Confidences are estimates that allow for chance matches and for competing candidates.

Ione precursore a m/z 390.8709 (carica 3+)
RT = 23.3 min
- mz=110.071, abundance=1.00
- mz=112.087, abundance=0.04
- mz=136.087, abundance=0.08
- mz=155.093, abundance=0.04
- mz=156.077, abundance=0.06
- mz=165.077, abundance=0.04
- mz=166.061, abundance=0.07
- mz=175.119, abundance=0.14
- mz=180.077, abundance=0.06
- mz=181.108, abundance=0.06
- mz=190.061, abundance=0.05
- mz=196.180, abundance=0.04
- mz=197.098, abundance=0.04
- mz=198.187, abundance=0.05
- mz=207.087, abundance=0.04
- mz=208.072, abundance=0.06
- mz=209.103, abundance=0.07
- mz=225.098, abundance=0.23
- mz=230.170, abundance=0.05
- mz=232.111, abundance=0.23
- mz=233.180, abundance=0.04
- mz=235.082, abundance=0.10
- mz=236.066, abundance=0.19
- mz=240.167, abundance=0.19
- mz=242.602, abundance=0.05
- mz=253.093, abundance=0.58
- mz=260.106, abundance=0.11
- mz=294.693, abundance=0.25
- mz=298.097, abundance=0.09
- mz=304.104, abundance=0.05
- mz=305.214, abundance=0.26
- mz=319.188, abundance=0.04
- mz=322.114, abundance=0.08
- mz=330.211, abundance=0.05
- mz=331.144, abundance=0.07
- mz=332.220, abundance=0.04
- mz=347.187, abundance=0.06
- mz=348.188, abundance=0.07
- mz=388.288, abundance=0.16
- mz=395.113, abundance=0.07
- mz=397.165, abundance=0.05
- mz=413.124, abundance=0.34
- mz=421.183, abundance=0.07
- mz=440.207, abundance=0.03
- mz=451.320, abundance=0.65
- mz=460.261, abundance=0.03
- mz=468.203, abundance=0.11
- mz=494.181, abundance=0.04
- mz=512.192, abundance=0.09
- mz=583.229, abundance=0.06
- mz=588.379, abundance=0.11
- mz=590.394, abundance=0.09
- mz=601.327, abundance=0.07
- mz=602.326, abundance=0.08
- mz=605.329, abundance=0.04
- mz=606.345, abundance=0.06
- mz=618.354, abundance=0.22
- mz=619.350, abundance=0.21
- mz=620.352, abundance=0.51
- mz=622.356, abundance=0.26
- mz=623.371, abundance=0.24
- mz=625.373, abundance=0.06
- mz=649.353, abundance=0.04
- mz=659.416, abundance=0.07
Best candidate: DHC(cam)VAHK(tmtpro)
Match confidence: good, 95%
Close rivals: none
Cleavages seen: 5 of 6; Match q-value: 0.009; Protein match: Cytochrome b-c1 complex subunit 6, mitochondrial (Uqcrh, P99028); Protein positions: 77-83
Peak labels: 110.071 = Imm-H; 181.108 = internal-AH-CO; 209.103 = internal-AH; 225.098 = a2; 232.111 = internal-C(cam)V-CO; 235.082 = b2-H2O; 253.093 = b2; 260.106 = internal-C(cam)V; 294.693 = y2^2; 298.097 = internal-HC(cam); 305.214 = intact tag; 330.211 = y3^2; 331.144 = internal-C(cam)VA; 395.113 = b3-H2O; 397.165 = internal-HC(cam)V; 413.124 = b3; 451.320 = y1; 468.203 = internal-HC(cam)VA; 494.181 = b4-H2O; 512.192 = b4; 583.229 = b5; 588.379 = y2; 659.416 = y3

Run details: This sample is of Mus musculus origin. Digest: trypsin. Spectra from Orbitrap Fusion Lumos, fragmentation method HCD.